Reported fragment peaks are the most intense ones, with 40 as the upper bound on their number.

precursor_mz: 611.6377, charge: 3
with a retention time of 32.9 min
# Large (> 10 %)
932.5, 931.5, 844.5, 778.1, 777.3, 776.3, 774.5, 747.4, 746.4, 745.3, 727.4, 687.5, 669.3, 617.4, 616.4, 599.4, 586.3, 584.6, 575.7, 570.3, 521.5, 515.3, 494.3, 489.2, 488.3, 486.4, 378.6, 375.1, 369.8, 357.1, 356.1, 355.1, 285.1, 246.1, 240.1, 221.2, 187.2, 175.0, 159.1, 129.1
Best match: AGEKEATSQSVEQLEAR (high, 99%)
Mods: none
Molecular formula: C74H125N23O31
Explained intensity: 62%
Cleavages seen: 12 of 16
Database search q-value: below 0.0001
Source protein: Homer protein homolog 3 (Homer3, Q99JP6)
Taxon: Mus musculus
Precursor neutral mass: 1831.891 Da
Residues whose order the peaks leave open: A1-G2, E3-E5, T7-S8
Assignments: y(1)+ = 175.0, y(2)+ = 246.1, y(3)+ = 375.1, y(4)+ = 488.3, y(5)+ = 616.4, y(6)+ = 745.3, y(7)+ = 844.5, y(8)+ = 931.5, b(2)+ = 129.1, b(5)+ = 515.3, b(6)+ = 586.3, b(8)+ = 774.5, y(3)-H2O+ = 357.1, y(5)-NH3+ = 599.4, y(6)-H2O+ = 727.4, b(3)-H2O+ = 240.1, b(7)-H2O+ = 669.3, b(10)-H2O++ = 486.4, y(5)+ isotope = 617.4, y(6)+ isotope = 746.4

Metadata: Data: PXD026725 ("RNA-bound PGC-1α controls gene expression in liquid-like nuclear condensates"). Taxon: Mus musculus. Protease: trypsin. Fragments were measured at unit resolution, so match them within 0.5 m/z.